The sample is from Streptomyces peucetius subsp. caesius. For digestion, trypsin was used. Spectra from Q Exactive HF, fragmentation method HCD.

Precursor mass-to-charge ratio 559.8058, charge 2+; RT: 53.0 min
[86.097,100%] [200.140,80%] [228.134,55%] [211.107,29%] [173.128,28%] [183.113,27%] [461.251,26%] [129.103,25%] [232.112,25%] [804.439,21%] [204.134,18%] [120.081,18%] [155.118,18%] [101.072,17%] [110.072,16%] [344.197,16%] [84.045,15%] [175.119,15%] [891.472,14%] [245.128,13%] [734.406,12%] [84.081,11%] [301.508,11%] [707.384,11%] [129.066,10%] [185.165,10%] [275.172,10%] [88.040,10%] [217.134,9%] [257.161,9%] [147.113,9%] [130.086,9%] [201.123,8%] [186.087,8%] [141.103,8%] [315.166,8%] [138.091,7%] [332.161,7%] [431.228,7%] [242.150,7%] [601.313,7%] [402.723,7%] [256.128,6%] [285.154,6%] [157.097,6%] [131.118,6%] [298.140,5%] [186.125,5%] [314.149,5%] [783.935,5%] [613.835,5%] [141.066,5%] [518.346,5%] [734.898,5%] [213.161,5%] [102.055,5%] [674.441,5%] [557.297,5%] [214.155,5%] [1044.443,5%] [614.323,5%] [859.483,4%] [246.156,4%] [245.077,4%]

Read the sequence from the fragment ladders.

Taking the precursor at m/z 559.8058 with its charge of 2+, we get a neutral mass of 1117.597 Da.

The y ladder begins at 19.018 (water plus a proton) and is read from the C-terminus:
y1 147.113: +128.095 = K
y2 204.134: +57.021 = G
y3 275.172: +71.038 = A
y4 461.251: +186.079 = W
y6 707.384: +246.133 = perhaps F + V (order unknown)
y7 804.439: +97.055 = P
y8 891.472: +87.033 = S
Step from the last y ion to MH+: 227.13 = perhaps A + R, or L/I + N, or Q + V (order unknown)

b ladder, read from the N-terminal end, beginning with a proton (1.007):
b2 228.134: +227.127 = perhaps A + R, or L/I + N, or Q + V (order unknown)
b3 315.166: +87.032 = S

From these steps alone: <gap 227.127>SP<gap 246.133>WAGK.

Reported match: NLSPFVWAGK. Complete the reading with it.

The gap of 227.127 is NL, calculated 227.127.
The gap of 246.133 is FV, calculated 246.137.
Whole peptide: calculated 1117.592 Da, measured 1117.597.

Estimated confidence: 0.99
Marked peaks: immonium K-NH3 84.081, immonium L/I 86.097, AG-CO internal 101.072, immonium F 120.081, AG internal 129.066, y_1-H2O 129.103, y_1-NH3 130.086, y_1 147.113, LS-CO internal 173.128, LS-H2O internal 183.113, y_2-H2O 186.125, a_2 200.140, LS internal 201.123, y_2 204.134, b_2-NH3 211.107, PF-CO internal 217.134, b_2 228.134, PF internal 245.128, y_3-H2O 257.161, y_3 275.172, b_3-NH3 298.140, SPF-H2O internal 314.149, b_3 315.166, SPF internal 332.161, PFV internal 344.197, y_7 2+ 402.723, SPFV internal 431.228, y_4 461.251, PFVWA internal 601.313, y_6 707.384, y_7 804.439, y_8 891.472